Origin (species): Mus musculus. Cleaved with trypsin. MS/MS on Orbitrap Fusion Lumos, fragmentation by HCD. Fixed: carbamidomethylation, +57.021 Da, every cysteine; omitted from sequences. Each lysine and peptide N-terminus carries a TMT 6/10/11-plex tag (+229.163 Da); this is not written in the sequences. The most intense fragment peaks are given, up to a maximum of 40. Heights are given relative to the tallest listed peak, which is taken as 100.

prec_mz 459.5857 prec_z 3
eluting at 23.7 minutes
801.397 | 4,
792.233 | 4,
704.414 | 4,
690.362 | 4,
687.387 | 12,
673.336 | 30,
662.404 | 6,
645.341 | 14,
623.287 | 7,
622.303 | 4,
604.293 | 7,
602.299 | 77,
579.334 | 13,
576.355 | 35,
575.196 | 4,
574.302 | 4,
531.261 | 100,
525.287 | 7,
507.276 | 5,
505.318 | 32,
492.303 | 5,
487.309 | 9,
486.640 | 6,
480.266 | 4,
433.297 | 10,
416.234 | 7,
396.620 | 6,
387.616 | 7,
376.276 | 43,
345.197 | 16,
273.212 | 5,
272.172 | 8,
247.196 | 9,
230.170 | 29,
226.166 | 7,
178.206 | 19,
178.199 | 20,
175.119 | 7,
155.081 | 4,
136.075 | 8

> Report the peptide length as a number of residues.
Residues: 9.

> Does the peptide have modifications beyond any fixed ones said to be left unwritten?
Modifications to report: none.

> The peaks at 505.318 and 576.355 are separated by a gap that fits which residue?
Peak-to-peak difference 71.037; matches alanine (A), residue mass 71.037.

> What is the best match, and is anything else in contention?
GEDAAQAEK (prob. 0.99)

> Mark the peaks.
230.17 is intact tag; 376.28 is y(1); 416.23 is b(2); 487.31 is y(2)-H2O; 505.32 is y(2); 531.26 is b(3); 574.30 is a(4); 576.36 is y(3); 602.30 is b(4); 645.34 is a(5); 673.34 is b(5); 687.39 is y(4)-NH3; 704.41 is y(4); 801.40 is b(6)

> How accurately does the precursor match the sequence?
Calculation gives m/z 459.5856, hence an error of +0.3 ppm.

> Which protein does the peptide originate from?
Caveolae-associated protein 2 (Cavin2, Q63918), residues 2 to 10.

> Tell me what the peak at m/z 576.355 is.
The peak at m/z 576.355 is y(3): the last 3 residues (AEK), charge 1+.

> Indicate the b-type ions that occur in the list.
b2, b3, b4, b5 and b6.